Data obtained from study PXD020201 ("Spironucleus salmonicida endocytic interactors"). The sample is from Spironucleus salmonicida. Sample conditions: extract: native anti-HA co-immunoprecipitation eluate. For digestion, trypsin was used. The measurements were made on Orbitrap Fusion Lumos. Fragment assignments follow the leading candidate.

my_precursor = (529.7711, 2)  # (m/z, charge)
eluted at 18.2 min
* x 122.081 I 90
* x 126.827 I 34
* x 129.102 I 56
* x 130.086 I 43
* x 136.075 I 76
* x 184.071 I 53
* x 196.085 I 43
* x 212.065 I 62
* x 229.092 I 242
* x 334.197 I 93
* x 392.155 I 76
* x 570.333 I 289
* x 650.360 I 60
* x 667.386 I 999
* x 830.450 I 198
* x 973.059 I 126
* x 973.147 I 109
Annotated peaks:
ion	m/z
y5	570.333
y6	667.386
y6++	334.197
y7	830.450
b2	229.092
b3	392.155
y6-NH3	650.360
b2-NH3	212.065
immonium Y	136.075
Best hit: NNYPPNIAR
Match confidence: probable
Theoretical neutral mass: 1057.5305 Da
Precursor error: -2.7 ppm
Backbone bonds with an ion: 3 of 8
Protein match: Uncharacterized protein (SS50377_18839, V6LB86)
Neutral mass: 1057.528 Da